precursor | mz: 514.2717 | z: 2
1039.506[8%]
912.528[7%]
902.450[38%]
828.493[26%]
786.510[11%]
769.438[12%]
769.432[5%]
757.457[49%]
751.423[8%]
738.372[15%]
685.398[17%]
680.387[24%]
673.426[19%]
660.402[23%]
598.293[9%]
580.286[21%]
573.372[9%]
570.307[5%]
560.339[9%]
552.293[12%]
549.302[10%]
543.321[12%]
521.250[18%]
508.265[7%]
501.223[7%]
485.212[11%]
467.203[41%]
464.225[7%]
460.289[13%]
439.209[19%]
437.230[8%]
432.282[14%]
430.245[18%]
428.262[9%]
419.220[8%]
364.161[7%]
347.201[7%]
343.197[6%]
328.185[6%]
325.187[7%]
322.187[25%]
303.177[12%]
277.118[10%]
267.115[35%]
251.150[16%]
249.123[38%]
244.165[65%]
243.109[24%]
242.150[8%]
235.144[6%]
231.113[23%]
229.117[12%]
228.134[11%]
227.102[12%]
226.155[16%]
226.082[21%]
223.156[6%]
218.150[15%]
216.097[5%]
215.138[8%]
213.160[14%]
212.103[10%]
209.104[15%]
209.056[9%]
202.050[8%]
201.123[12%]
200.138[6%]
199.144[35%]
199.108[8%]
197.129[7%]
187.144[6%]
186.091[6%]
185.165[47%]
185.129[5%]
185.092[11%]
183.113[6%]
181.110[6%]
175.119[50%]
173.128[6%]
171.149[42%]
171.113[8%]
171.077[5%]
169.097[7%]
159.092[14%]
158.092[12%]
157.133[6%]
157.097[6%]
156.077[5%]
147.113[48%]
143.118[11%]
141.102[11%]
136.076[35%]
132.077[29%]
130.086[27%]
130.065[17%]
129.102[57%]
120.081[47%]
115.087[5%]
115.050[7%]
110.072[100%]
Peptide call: EFAHLWPK - 0.99
Mods: none; Formula: C51H70N12O11; Share of listed intensity explained: 37%; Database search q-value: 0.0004; Stretches of unproven order: E1-F2
Fragment assignments:
mz,ion
110.072,imm. H
244.165,y2
129.102,y1-H2O
147.113,y1
120.081,imm. F
467.203,b4-H2O
249.123,a2
130.086,y1-NH3
322.187,int. AHL
680.387,y5
243.109,b4++
580.286,b5-H2O
430.245,y3
226.155,y2-H2O
159.092,imm. W
543.321,y4
485.212,b4
277.118,b2
598.293,b5
437.230,int. HLW
751.423,y6
508.265,int. AHLW

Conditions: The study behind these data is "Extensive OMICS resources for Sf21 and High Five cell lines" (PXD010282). The study covers Spodoptera frugiperda and Trichoplusia ni. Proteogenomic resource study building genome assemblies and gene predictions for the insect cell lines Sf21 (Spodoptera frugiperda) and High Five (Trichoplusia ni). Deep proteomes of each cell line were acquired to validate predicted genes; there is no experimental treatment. Experimental condition: strain: Sf21; material: cells; extract: tryptic peptides, high pH reversed-phase prefractionated; method: MaxQuant Andromeda peak list, HCD FTMS. Cleaved with trypsin. The software merged each recognised isotope cluster into one peak at charge 1.